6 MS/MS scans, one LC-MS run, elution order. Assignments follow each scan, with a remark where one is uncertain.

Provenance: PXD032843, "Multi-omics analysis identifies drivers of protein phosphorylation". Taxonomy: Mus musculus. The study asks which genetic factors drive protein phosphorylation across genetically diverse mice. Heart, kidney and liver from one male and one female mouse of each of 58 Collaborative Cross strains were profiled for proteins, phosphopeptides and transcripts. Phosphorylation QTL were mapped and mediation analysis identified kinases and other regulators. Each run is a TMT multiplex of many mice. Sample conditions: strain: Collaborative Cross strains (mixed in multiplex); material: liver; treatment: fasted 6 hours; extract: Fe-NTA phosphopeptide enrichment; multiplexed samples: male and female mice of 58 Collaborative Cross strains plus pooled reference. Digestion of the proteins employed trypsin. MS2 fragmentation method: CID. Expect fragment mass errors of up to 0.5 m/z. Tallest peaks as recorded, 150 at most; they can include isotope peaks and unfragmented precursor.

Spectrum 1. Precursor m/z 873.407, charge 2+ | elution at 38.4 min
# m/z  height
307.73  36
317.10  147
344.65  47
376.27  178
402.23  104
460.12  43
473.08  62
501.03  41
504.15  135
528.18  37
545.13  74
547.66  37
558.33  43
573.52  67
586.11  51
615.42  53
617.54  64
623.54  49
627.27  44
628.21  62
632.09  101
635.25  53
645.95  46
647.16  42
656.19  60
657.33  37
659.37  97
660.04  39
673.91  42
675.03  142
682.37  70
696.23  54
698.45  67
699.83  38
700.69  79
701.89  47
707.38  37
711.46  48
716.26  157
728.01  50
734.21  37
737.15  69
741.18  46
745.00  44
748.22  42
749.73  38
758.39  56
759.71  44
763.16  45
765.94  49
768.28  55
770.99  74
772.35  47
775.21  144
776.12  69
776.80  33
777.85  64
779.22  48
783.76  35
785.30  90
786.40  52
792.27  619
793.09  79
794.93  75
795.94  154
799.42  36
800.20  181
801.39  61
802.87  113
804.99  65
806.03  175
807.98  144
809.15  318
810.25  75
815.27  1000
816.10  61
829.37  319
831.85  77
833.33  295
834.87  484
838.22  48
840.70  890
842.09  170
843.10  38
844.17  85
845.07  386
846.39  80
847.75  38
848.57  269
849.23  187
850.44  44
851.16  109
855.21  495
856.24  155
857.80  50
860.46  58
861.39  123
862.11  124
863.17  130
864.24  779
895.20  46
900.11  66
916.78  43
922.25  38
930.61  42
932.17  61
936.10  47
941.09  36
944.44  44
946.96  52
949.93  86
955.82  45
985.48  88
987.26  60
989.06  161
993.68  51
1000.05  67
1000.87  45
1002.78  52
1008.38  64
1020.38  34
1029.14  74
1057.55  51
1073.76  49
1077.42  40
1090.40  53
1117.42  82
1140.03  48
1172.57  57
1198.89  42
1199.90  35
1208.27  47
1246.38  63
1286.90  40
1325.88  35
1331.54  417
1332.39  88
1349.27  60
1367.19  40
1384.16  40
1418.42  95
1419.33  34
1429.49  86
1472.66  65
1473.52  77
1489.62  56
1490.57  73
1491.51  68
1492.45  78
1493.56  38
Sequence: (+229.16)-SPSGSAFGS(+79.97)QENLR, confident
Modifications: a TMT 6/10/11-plex tag on the N-terminus and phosphorylation on S9
Chemical formula: C67[13C]4H114N20[15N]O28P
Bonds covered: 5 of 13
Taxon: Mus musculus
Stretches of unproven order: P2-G4, S5-A6, F7-S9, Q10-E11, N12-R14
Annotated peaks: 864.24: precursor-H2O++, 1331.54: y13-H3PO4, 716.26: b6, 317.10: b1, 402.23: y3, 659.37: y5, 785.30: y7-H3PO4, 1429.49: y13, 1117.42: b10-H3PO4, 698.45: b6-H2O, 786.40: y7-H3PO4 isotope, 627.27: b5-H2O, 558.33: b4

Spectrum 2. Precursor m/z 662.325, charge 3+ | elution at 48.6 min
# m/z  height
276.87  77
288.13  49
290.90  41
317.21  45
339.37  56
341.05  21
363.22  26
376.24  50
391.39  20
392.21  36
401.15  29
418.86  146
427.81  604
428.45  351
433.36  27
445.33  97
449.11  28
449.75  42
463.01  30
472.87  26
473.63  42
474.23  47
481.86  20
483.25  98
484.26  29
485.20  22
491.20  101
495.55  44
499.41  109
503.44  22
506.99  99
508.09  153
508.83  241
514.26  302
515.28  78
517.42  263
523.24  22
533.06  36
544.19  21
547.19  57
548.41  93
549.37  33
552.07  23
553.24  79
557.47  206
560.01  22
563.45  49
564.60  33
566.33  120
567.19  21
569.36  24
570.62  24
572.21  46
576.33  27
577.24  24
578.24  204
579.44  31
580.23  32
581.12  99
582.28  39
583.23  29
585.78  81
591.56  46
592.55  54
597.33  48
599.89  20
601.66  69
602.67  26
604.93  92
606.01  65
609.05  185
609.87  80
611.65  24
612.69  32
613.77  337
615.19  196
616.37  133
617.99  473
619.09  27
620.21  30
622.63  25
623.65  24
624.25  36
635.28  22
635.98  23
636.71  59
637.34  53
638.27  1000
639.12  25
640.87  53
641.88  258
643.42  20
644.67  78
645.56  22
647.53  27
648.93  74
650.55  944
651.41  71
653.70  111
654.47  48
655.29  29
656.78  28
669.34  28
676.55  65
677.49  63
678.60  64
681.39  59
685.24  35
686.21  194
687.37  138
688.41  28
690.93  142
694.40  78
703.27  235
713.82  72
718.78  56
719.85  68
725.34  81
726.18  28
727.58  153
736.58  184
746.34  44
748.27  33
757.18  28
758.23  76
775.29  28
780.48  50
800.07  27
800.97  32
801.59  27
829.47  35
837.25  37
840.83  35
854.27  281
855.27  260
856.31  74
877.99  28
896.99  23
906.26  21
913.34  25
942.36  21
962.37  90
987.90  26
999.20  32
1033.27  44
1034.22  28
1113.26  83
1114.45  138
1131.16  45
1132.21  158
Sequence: (+229.16)-SPS(+79.97)PPPDGSPAATPEIR, tentative; alternatively (+229.16)-S(+79.97)PSPPPDGSPAATPEIR, tentative
The peaks do not settle the modification site.
Taxon: Mus musculus
Annotated peaks, taking the likeliest candidate: 650.55: b11++, 427.81: y8++, 514.26: y4, 854.27: y8 or b6-H2O, 517.42: b9-H3PO4++, 703.27: y14++, 557.47: y11++ or b9-H2O++, 615.19: y5, 686.21: y6, 736.58: b13++, 566.33: b9++, 581.12: b3, 483.25: b3-H3PO4, 1113.26: y11 or b9-H2O, 515.28: y4 isotope, 288.13: y2, 582.28: b3 isotope, 580.23: b4-H3PO4, 484.26: b3-H3PO4 isotope, 775.29: b5

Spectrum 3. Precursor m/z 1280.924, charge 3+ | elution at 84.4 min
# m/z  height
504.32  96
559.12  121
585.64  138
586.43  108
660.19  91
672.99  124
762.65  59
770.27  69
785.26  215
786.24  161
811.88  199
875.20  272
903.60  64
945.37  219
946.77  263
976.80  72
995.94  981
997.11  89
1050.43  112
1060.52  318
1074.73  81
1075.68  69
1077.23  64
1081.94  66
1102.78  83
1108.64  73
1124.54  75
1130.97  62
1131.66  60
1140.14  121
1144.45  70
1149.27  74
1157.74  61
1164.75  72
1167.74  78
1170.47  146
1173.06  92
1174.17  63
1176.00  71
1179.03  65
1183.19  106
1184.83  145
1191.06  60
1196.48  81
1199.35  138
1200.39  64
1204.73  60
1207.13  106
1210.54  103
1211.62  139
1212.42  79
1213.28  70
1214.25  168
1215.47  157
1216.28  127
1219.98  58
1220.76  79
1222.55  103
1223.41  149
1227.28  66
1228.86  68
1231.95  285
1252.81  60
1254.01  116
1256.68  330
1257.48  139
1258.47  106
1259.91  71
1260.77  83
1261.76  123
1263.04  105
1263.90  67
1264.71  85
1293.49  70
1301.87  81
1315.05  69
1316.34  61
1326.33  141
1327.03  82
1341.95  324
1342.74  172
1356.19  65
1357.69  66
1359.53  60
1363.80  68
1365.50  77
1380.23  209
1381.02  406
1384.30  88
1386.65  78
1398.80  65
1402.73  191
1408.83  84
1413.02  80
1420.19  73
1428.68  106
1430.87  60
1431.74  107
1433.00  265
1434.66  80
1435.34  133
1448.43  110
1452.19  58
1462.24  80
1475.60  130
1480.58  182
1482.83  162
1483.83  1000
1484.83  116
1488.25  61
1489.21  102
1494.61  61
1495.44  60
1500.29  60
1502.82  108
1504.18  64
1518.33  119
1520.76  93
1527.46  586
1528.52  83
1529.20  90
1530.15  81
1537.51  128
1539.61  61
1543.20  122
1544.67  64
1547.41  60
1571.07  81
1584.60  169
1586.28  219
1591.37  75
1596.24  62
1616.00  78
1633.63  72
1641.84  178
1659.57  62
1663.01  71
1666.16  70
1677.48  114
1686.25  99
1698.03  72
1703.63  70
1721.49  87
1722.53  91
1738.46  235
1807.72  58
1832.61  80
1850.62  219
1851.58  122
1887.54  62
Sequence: (+42.01)-AESSAATQSPSVSSSSSGAEPSALGGGGGS(+79.97)PGAC(+57.02)PALGAK(+229.16), leaning; alternatively (+42.01)-AESSAATQSPSVSSSSSGAEPS(+79.97)ALGGGGGSPGAC(+57.02)PALGAK(+229.16), doubtful
The peaks do not settle the modification site.
Taxon: Mus musculus
Annotated peaks, taking the likeliest candidate: 1483.83: y31++, 995.94: y20++, 1527.46: y32++, 1341.95: y28++, 1060.52: y21++, 875.20: b9, 945.37: y7, 1850.62: b20, 785.26: y6, 811.88: y16++, 1641.84: y34++, 1170.47: y10, 1211.62: y25++, 1435.34: y30++, 1851.58: b20 isotope, 559.12: b6, 1677.48: y35++, 1448.43: b33++, 504.32: y3, 1722.53: b19 isotope, 660.19: b7, 1721.49: b19, 1327.03: b30-H2O++, 1413.02: b32++, 1591.37: y33++, 1124.54: y23++, 770.27: b8-H2O

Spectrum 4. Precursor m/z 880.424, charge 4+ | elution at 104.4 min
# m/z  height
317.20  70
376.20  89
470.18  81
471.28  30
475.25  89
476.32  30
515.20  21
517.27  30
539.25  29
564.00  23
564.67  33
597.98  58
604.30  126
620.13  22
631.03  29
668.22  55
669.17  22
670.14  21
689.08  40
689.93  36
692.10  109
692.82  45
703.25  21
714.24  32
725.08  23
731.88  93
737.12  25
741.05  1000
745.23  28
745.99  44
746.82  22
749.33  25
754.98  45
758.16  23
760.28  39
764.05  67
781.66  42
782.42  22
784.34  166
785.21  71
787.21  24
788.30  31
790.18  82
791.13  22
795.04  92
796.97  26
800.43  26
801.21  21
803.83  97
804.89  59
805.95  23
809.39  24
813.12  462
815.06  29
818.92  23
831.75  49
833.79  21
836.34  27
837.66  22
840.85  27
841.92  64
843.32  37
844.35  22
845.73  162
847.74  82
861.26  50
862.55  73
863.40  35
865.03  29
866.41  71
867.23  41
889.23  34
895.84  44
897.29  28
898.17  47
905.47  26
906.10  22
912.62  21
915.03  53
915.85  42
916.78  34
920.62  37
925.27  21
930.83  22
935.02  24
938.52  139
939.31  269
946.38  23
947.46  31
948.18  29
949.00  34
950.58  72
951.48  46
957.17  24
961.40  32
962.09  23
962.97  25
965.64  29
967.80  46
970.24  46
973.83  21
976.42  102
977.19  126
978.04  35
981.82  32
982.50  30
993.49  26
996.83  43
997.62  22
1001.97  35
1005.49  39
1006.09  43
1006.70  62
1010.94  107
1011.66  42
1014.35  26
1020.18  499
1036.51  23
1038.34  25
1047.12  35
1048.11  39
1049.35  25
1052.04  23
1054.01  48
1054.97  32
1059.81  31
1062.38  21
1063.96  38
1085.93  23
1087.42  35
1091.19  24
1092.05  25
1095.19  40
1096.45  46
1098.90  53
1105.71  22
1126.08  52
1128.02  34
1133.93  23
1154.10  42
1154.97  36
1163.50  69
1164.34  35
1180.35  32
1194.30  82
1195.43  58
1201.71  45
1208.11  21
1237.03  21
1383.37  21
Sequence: (+229.16)-SPGAFDM(+15.99)SGVGGSLAESVGSPPPAAT(+79.97)PTPTPPTR, leaning; alternatively (+229.16)-SPGAFDM(+15.99)SGVGGSLAESVGSPPPAATPT(+79.97)PTPPTR, doubtful; alternatively (+229.16)-SPGAFDM(+15.99)SGVGGSLAESVGSPPPAATPTPT(+79.97)PPTR, doubtful; alternatively (+229.16)-SPGAFDM(+15.99)SGVGGSLAESVGS(+79.97)PPPAATPTPTPPTR, doubtful
The peaks do not settle the modification site.
Taxon: Mus musculus
Annotated peaks, taking the likeliest candidate: 741.05: y14++, 1020.18: b20++, 813.12: y16++, 939.31: b18-H2O++ or b18-NH3++, 784.34: y15++, 692.10: y14-H3PO4++ or y13++, 1010.94: b20-H2O++, 976.42: b19++, 475.25: y9-H3PO4++, 1194.30: b10, 470.18: y4, 866.41: y8, 317.20: b1, 1195.43: b10 isotope, 668.22: y6, 867.23: y8 isotope, 1038.34: b8, 669.17: y6 isotope

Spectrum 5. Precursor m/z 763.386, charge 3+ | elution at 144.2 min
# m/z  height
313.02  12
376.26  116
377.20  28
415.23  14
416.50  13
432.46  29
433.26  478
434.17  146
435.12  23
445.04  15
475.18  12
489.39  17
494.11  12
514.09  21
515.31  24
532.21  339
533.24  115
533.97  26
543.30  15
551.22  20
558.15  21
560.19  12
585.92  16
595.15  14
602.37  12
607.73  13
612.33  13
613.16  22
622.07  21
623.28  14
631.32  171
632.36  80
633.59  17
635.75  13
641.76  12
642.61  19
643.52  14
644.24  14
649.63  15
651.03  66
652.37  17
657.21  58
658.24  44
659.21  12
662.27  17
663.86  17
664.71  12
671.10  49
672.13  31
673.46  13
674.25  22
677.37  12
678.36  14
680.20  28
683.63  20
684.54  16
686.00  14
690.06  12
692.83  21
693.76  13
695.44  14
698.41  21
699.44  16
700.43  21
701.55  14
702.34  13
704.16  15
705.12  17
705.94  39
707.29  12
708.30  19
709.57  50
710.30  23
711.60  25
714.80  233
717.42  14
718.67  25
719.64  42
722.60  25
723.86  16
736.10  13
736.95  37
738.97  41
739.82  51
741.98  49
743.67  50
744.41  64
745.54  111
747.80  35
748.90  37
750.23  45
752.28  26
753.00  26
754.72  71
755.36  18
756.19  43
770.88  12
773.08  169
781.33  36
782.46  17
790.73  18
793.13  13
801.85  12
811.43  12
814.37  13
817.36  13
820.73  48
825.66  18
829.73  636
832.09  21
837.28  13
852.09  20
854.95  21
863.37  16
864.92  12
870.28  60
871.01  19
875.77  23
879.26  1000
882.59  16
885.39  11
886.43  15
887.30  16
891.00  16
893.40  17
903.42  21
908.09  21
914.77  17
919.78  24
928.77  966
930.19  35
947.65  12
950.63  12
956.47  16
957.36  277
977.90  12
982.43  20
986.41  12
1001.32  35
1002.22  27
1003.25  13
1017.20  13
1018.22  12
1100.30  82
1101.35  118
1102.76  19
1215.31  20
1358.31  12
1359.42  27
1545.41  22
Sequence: (+229.16)-SAT(+79.97)DADMVNSGWLVVGK(+229.16), tentative; alternatively (+229.16)-S(+79.97)ATDADMVNSGWLVVGK(+229.16), tentative
The peaks do not settle the modification site.
Taxon: Mus musculus
Annotated peaks, taking the likeliest candidate: 879.26: b14++ or b15-H3PO4++, 928.77: b15++, 829.73: b13++ or b14-H3PO4++, 433.26: y2, 532.21: y3, 957.36: b16++, 631.32: y4, 773.08: b12++, 434.17: y2 isotope, 376.26: y1, 533.24: y3 isotope, 1100.30: b8, 632.36: y4 isotope, 744.41: y5, 870.28: b6, 657.21: b5-H3PO4, 1001.32: b7, 377.20: y1 isotope, 1002.22: b7 isotope, 908.09: b16-H3PO4++, 903.42: b7-H3PO4

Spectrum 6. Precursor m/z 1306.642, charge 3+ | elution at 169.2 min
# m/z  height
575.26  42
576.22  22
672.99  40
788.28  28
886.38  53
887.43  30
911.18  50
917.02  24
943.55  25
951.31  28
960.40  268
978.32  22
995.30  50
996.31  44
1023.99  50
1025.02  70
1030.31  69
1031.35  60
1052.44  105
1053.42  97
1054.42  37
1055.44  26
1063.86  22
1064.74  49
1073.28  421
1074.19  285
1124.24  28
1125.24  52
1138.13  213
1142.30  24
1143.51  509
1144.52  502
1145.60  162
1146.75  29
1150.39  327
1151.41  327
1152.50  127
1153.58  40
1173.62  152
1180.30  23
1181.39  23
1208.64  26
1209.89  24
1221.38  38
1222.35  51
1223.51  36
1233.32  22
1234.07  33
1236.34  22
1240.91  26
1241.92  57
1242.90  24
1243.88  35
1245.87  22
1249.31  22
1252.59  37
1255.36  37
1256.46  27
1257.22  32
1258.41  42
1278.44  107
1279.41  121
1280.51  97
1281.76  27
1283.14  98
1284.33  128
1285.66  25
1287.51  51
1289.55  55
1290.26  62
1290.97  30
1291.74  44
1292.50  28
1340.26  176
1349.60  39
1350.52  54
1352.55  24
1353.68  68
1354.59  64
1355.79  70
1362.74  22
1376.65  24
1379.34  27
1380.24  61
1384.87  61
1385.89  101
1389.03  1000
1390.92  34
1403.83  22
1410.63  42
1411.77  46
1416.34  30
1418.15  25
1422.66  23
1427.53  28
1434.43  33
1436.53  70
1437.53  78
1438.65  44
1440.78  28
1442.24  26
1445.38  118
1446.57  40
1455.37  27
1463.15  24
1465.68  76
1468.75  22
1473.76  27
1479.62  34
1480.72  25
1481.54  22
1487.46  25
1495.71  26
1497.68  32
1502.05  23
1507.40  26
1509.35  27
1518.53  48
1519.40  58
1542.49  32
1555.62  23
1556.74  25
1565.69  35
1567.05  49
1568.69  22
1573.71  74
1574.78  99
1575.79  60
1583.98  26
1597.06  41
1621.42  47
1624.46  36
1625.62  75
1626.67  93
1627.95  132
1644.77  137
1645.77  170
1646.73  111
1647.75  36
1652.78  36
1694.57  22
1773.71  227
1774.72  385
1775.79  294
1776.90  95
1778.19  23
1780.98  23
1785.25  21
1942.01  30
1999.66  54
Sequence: (+229.16)-EGSLGDELLPLGYAEPEPQEGASAGAPS(+79.97)PTLELASR, fairly confident
Modifications: a TMT 6/10/11-plex tag on the N-terminus and phosphorylation on S28
Chemical formula: C164[13C]4H267N41[15N]O63P
Bonds covered: 16 of 35
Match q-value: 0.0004
Taxon: Mus musculus
Stretches of unproven order: E1-D6, E7-L8, P10-L11, P16-E17, P18-A22, P27-S28, P29-L31, E32-R36
Annotated peaks: 1143.51: b9, 1073.28: y21++, 1150.39: y10, 960.40: y19++, 1773.71: b15, 1340.26: b25-H2O++, 1645.77: b14 isotope, 1644.77: b14, 1278.44: y12, 1052.44: y10-H3PO4, 1283.14: y25++, 1626.67: b14-H2O, 1437.53: y14 isotope, 1573.71: b13, 1436.53: y14, 1030.31: b8, 1353.68: b11, 1354.59: b11 isotope, 886.38: y8, 1411.77: b12 isotope, 575.26: y5, 1410.63: b12, 1349.60: y13, 1221.38: y11, 887.43: y8 isotope, 788.28: b6